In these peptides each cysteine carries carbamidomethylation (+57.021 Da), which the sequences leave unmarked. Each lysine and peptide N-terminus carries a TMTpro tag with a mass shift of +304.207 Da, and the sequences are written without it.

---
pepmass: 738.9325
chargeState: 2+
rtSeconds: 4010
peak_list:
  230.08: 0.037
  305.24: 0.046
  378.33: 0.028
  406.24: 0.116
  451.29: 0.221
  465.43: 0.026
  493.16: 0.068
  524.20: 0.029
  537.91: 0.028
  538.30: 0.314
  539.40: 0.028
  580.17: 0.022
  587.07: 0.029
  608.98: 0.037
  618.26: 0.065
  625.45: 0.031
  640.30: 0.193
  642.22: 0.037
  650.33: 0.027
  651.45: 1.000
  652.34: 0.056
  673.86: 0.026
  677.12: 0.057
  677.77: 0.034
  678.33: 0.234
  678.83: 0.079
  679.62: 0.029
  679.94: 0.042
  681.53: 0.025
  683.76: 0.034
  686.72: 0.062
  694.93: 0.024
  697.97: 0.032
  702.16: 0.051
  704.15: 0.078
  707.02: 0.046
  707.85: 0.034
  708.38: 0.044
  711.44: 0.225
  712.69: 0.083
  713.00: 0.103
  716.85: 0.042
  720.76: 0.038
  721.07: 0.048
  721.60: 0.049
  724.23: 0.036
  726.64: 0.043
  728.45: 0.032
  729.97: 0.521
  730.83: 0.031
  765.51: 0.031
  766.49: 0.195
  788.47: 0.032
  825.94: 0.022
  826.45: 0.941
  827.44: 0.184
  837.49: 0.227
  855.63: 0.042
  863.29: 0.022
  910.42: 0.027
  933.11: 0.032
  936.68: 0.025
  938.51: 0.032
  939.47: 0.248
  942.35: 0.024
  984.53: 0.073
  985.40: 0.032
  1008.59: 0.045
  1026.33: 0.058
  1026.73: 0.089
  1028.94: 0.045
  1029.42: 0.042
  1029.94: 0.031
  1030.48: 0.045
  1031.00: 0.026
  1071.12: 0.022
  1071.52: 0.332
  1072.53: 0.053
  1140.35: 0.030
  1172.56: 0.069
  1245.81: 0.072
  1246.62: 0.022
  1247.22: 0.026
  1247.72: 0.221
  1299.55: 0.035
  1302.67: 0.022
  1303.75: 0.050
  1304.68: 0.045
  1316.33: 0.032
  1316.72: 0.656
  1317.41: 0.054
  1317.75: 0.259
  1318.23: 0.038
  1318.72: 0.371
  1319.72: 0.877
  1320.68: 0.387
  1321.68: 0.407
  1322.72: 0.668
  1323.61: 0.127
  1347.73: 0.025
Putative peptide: TSFADLSK
ID confidence: 99%
Modified residues: only the fixed ones
Chemical formula: C54[13C]14H111N11[15N]4O20
Calculated mass: 1475.8481 Da
Explained intensity: 42%
Bonds covered: 7 of 7
Protein: ABC transporter (Iron.B12.siderophore.hemin), periplasmic substrate-binding component (KY5_0613c, A0A291Q1L7)
Species: Streptomyces formicae
Order not shown by the fragments: none
Fragment matches:
451.29 y1 +K
538.30 y2 +S
651.45 y3 +L
766.49 y4 +D
837.49 y5 +A
984.53 y6 +F
1071.52 y7 +S
406.24 b1 +T
640.30 b3 +SF
711.44 b4 +A
826.45 b5 +D
939.47 b6 +L
1008.59 b7-H2O
378.33 a1
729.97 precursor-H2O^2
539.40 y2+i
652.34 y3+i
827.44 b5+i
985.40 y6+i
1072.53 y7+i

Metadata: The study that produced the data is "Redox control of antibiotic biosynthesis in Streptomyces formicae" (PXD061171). The sample was sourced from Streptomyces formicae. Conditions of this sample: material: whole-cell biomass; medium: SFM agar; time: 5 days growth. Proteolytic enzyme: trypsin. How were the spectra acquired? On Orbitrap Eclipse, using CID. The fragment scans are low resolution (about ±0.5 m/z).